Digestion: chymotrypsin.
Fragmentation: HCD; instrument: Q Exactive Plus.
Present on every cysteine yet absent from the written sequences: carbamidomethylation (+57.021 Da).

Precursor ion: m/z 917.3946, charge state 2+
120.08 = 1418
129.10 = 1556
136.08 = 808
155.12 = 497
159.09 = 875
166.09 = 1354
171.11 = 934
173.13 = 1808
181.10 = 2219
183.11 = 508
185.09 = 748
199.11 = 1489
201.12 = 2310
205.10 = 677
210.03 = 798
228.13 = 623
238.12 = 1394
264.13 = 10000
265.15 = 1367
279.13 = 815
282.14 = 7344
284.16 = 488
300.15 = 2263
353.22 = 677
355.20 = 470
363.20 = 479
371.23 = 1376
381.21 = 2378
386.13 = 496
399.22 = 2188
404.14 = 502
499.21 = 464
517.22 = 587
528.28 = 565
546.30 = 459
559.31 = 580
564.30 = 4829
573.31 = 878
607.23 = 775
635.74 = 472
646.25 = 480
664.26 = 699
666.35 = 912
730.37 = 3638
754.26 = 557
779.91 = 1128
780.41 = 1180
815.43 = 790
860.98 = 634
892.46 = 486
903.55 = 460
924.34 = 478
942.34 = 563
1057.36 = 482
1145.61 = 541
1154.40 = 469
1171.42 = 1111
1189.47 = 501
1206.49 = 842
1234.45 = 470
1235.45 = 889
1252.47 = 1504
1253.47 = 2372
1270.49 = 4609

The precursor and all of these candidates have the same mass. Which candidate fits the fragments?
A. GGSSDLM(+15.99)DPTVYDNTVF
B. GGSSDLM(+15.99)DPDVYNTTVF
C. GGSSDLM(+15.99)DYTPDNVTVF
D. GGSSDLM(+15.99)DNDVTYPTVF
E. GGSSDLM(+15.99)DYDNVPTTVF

E
The matched b and y ions number 5 for A, 5 for B, 6 for C, 5 for D and 10 for E.

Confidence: 0.99
Annotation:
mz,ion
120.08,imm. F
136.08,imm. Y
166.09,y1
265.15,y2
282.14,int(PTT-H2O)
300.15,int(PTT)
386.13,b5-H2O
399.22,int(VPTT)
404.14,b5
499.21,b6-H2O
517.22,b6
546.30,y5-H2O
564.30,y5
646.25,b7-H2O
664.26,b7
924.34,b9-H2O
942.34,b9
1057.36,b10
1154.40,b11-NH3
1171.42,b11
1206.49,b12-CH4SO
1252.47,b12-H2O
1253.47,b12-NH3
1270.49,b12